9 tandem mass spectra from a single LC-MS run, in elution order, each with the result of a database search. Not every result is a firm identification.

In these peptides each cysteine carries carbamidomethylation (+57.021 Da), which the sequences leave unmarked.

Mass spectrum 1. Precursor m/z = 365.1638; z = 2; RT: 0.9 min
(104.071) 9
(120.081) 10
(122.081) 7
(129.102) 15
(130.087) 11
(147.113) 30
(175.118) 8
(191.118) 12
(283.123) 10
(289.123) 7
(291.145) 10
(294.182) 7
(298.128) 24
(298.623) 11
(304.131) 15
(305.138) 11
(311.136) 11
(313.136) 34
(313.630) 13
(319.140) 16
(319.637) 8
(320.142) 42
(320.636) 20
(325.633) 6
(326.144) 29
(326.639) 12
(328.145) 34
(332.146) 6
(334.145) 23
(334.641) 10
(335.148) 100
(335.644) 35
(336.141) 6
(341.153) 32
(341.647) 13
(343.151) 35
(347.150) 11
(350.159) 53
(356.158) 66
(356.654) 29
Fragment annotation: -
Candidates: none found
Measured neutral mass: 728.313 Da

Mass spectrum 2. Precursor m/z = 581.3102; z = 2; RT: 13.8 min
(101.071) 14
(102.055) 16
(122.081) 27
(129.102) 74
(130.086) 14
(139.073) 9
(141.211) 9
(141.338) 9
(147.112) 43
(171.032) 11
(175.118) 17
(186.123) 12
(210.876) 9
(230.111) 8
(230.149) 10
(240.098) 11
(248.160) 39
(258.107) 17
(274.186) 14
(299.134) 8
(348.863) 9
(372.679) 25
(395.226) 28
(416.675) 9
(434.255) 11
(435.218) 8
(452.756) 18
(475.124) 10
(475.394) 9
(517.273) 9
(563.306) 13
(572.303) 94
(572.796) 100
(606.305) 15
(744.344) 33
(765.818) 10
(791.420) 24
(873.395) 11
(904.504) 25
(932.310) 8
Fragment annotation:
147.112  y1 +K
248.160  y2 +T
434.255  y4 +SV
606.305  y6 +GD
791.420  y8 +GK
904.504  y9 +L
452.756  y9++
517.273  y10++ +E
258.107  b2 +QE
129.102  y1-H2O
130.086  y1-NH3
230.149  y2-H2O
240.098  b2-H2O
101.071  a1
230.111  a2
572.303  precursor-H2O++
572.796  precursor-NH3++
186.123  internal-GK
102.055  immonium E
Candidates:
1) QELGKGDSVTK | 0.98
Chemical formula: C48H84N14O19
Bond coverage: 7 of 10
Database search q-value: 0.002
Measured neutral mass: 1160.606 Da

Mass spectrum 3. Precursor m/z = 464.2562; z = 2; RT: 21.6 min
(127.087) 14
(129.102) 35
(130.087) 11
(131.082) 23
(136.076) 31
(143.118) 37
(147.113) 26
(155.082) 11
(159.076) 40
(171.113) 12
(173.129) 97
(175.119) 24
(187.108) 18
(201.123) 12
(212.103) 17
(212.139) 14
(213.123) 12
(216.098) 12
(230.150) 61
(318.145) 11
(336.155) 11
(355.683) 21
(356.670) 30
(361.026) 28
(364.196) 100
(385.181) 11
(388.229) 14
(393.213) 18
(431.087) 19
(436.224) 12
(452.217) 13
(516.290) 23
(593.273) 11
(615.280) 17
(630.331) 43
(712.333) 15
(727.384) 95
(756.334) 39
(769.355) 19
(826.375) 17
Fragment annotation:
175.119  y1 +R
388.229  y3 +VN
516.290  y4 +Q
630.331  y5 +N
727.384  y6 +P
364.196  y6++
201.123  b2 +SI
355.683  y6-NH3++
173.129  a2
Candidates:
1) SIPNQVNR | 0.80
2) other | 0.20
Measured neutral mass: 926.498 Da
Another precursor seems to contribute: TGGPYGTM(ox)K [z=2] - y1 147.113, b2 159.076, b3 216.098, y4 452.217, y5 615.280, y6 712.333, y7 769.355, y8 826.375

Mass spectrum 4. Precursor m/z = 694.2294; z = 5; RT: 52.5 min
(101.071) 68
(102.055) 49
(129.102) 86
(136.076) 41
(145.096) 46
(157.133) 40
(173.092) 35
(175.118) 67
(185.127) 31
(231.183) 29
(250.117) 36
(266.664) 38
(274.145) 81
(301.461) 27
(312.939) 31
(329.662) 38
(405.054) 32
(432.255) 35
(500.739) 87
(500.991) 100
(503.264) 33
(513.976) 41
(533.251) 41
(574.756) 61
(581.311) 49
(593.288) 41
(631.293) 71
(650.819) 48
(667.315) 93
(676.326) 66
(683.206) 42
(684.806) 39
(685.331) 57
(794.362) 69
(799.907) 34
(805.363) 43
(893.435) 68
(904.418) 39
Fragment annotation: -
Candidates: unassigned
Measured neutral mass: 3466.111 Da

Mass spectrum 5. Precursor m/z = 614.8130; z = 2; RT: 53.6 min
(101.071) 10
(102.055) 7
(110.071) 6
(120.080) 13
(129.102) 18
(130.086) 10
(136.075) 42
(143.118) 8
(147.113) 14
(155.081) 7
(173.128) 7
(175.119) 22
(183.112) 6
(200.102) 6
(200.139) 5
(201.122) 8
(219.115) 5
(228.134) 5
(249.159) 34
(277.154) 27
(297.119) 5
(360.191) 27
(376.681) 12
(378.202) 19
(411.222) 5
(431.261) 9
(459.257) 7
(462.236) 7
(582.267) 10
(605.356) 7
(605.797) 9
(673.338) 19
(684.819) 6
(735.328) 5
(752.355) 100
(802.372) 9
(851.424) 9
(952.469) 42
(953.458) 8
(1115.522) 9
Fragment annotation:
175.119  y1 +R
752.355  y6
376.681  y6++
851.424  y7 +V
952.469  y8 +T
277.154  b2 +IY
378.202  b3 +T
735.328  y6-NH3
360.191  b3-H2O
459.257  b4-H2O
249.159  a2
173.128  internal-TV-CO
183.112  internal-TV-H2O
201.122  internal-TV
102.055  immonium E
136.075  immonium Y
Candidates:
1) IYTVPSTYER | 0.90
Chemical formula: C56H85N13O18
Bond coverage: 4 of 9
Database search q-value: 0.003
Measured neutral mass: 1227.611 Da

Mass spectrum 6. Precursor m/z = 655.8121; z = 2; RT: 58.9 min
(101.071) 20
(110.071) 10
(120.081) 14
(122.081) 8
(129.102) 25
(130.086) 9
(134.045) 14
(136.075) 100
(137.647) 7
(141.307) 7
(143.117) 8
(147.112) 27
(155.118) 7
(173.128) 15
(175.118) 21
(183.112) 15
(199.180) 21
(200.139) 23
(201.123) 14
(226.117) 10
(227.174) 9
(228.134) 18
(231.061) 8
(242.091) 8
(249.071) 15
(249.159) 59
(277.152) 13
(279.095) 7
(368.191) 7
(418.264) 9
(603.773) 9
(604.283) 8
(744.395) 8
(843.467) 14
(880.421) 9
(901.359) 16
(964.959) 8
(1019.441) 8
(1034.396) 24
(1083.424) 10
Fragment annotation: -
Candidates: no confident match
Measured neutral mass: 1309.610 Da

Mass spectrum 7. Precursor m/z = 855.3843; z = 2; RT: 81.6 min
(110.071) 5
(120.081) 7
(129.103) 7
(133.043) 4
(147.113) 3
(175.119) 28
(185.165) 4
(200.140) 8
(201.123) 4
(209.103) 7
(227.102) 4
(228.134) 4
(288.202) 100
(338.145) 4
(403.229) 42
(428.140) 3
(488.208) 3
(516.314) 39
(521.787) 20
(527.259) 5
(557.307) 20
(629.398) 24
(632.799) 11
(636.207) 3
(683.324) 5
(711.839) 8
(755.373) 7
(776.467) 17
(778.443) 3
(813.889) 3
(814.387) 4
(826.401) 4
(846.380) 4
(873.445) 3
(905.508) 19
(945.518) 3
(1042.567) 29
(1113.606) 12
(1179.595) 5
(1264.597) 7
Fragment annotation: -
Candidates: unknown
Measured neutral mass: 1708.754 Da

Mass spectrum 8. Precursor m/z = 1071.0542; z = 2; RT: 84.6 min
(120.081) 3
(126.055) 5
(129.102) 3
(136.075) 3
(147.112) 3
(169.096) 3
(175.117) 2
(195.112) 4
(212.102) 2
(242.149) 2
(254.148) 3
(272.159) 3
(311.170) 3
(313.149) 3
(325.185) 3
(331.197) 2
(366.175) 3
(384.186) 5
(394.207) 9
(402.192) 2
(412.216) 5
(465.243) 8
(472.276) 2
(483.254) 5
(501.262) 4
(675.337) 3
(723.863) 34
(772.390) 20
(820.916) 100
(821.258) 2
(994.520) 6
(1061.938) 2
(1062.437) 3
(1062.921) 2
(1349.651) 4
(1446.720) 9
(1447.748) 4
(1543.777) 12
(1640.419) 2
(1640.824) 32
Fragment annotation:
175.117  y1 +R
675.337  y11++
1446.720  y12 +P
723.863  y12++
1543.777  y13 +P
772.390  y13++
1640.824  y14 +P
820.916  y14++
272.159  b3 +AVT
501.262  b6 +ASA
254.148  b3-H2O
325.185  b4-H2O
412.216  b5-H2O
483.254  b6-H2O
169.096  internal-AP
195.112  internal-PP
120.081  immonium F
136.075  immonium Y
Candidates:
1) AVTASAPPPPEEPELFGIYR | 0.90
Chemical formula: C99H149N23O30
Bond coverage: 6 of 19
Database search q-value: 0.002
Measured neutral mass: 2140.094 Da

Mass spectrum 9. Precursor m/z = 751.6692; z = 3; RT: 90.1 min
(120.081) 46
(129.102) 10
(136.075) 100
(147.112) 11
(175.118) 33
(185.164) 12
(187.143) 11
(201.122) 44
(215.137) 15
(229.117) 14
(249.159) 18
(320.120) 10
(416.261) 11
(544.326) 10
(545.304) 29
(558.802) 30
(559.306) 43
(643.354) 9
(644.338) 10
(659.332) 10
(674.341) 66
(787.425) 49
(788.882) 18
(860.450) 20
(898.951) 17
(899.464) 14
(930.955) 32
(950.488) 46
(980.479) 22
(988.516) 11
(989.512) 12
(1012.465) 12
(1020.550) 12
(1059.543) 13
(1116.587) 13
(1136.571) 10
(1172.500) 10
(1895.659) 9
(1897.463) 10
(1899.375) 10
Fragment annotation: -
Candidates: unidentified
Measured neutral mass: 2251.986 Da

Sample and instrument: The sample comes from Marchantia polymorpha. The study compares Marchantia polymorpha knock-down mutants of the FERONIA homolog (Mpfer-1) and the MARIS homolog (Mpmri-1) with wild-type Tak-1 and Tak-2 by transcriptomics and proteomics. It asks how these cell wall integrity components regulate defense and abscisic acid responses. Recorded for this sample: run type: fraction series; material: thallus with rhizoids; pooled conditions: Tak-1, Tak-2, Mpfer-1, Mpmri-1; extract: strong cation exchange fractionation; fraction: SCX fraction 6. Proteolysis: trypsin. For these measurements the instrument was Q Exactive Plus and fragmentation was done by HCD.